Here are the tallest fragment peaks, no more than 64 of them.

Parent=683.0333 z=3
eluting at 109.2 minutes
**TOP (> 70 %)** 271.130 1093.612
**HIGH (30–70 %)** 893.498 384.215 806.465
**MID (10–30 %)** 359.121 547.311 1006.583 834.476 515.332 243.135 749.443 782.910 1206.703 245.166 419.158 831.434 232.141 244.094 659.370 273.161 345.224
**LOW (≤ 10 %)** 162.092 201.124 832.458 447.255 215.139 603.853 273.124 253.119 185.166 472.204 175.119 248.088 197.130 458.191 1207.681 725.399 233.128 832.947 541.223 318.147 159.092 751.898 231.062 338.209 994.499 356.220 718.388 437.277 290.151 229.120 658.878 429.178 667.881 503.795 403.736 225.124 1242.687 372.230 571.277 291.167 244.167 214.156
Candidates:
- (ac)-IDLVDDQISLSGPHGIIGR: 85%
- another sequence or form: 15%
PTMs: acetylation on the N-terminus
Elemental formula: C89H147N25O30
Calculated monoisotopic mass: 2046.0746 Da
Precursor error: +1.7 ppm
Bonds covered: 15 of 18
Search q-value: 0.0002
Observed mass: 2046.078 Da
Order not fixed by the main ion series: I1-D2, P13-H14, G15-I16
Marked peaks:
y1 175.119
internal IS 201.124
internal DL 229.120
internal DD 231.062
y2 232.141
a2 243.135
internal DQ 244.094
b2-18 253.119
b2 271.130
y3 345.224
a3 356.220
internal DDQ 359.121
b3 384.215
y8^2+ 403.736
y9^2+ 447.255
internal VDDQ 458.191
internal DDQI 472.204
y10^2+ 503.795
y5 515.332
y11^2+ 547.311
y12^2+ 603.853
y13-18^2+ 658.878
y13-17^2+ 659.370
y13^2+ 667.881
y14^2+ 725.399
y7 749.443
y15^2+ 782.910
y8 806.465
y9 893.498
y10 1006.583
y11 1093.612
y12 1206.703

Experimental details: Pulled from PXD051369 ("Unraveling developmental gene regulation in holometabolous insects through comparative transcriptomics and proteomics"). The sample material stems from Bombyx mori. The sample: material: whole animal; time: pupa, day 3 post-pupation; stage: pupa. The digesting enzyme was trypsin. Instrument: Orbitrap Exploris 480; fragmentation: HCD.